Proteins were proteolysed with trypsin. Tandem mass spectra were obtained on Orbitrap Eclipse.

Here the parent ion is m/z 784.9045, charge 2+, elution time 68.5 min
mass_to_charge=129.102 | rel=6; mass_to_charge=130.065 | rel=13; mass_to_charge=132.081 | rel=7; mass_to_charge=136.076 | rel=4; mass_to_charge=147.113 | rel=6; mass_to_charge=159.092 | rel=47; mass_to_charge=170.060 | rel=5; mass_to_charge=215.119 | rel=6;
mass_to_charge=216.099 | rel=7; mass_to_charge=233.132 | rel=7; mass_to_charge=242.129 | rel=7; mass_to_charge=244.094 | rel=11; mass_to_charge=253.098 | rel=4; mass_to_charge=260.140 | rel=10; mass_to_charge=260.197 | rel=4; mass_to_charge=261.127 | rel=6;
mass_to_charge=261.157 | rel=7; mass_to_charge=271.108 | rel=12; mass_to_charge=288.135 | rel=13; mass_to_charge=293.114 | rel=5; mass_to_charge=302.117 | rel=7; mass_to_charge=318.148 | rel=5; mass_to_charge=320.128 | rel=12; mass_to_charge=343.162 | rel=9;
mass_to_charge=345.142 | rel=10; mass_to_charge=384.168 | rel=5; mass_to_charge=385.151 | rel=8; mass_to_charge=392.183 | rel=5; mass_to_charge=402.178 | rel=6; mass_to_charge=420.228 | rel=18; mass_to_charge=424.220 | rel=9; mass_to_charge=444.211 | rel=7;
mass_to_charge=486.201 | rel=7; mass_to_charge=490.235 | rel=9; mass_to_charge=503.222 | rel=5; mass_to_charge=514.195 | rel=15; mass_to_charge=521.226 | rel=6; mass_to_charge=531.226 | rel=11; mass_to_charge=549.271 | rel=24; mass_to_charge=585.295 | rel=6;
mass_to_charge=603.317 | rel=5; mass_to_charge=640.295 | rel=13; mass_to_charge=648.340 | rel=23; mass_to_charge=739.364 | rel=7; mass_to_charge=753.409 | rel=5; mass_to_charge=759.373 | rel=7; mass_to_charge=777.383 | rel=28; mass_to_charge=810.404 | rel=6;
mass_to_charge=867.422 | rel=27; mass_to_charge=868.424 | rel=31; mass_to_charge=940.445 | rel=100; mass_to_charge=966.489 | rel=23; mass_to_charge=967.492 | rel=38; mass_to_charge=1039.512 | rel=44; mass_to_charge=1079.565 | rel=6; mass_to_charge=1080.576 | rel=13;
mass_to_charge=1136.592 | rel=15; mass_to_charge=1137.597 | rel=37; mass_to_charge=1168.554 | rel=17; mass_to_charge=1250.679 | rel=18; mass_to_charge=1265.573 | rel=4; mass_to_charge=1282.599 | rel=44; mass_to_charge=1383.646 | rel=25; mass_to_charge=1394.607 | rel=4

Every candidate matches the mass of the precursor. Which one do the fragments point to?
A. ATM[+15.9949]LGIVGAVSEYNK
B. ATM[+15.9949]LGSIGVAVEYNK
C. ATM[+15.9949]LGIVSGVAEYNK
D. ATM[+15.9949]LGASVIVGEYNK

Candidate A. Counting the matched b and y ions gives 13 for A, 7 for B, 10 for C and 7 for D.

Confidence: high
Fragment matches: y1-H2O 129.102 | imm(Y) 136.076 | y1 147.113 | y2 261.157 | b3-H2O 302.117 | b3 320.128 | y3 424.220 | b5 490.235 | b6 603.317 | y5 640.295 | y6 739.364 | y7 810.404 | y8 867.422 | y9 966.489 | y10 1079.565 | y11 1136.592
Likely co-fragmented peptide: WTNEVYEVEC[+57.0215]IK [z=2] - y2 260.197 | b2 288.135 | b3 402.178 | y3 420.228 | y4 549.271 | y5 648.340 | y6 777.383 | y7 940.445 | y8 1039.512 | y9 1168.554 | y10 1282.599 | y11 1383.646